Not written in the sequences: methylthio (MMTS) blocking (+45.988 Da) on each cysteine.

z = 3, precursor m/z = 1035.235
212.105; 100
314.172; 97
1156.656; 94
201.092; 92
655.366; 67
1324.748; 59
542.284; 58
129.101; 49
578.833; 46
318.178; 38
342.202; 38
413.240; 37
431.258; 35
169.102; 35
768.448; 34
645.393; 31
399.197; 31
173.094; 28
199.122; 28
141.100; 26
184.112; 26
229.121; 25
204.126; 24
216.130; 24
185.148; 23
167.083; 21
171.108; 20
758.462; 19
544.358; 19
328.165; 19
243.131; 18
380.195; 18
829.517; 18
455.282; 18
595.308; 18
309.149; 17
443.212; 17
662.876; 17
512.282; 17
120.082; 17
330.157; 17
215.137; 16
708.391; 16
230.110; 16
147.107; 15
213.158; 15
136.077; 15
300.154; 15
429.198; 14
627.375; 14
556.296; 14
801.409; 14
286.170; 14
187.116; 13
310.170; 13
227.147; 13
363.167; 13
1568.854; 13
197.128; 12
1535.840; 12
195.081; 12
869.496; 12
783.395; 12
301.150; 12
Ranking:
1. AEIVELITQLESKNPNPAPTEALTLLNGK [99%]
PTMs: none | Monoisotopic mass: 3102.6812 Da | Intensity explained: 56% | Backbone bonds with an ion: 13 of 28 | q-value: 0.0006 | Precursor neutral mass: 3102.683 Da
Ions assigned: int. NP 212.105; b3 314.172; y11 1156.656; b6 655.366; y13 1324.748; b5 542.284; y1-H2O 129.101; y11^2 578.833; y3 318.178; int. EIV 342.202; b4 413.240; y4 431.258; b7 768.448; y6 645.393; a2 173.094; int. PNPA 380.195; y8 829.517; y13^2 662.876; int. IT 215.137; int. IV 213.158; y6-H2O 627.375; b14 1568.854; int. IT-H2O 197.128; y15 1535.840; b8 869.496; y3-NH3 301.150

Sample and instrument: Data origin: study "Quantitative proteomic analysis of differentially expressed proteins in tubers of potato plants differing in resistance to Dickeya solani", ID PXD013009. The sample was prepared from Solanum tuberosum. Experimental condition: material: tuber tissue. Protease used: trypsin. The data come from Q Exactive.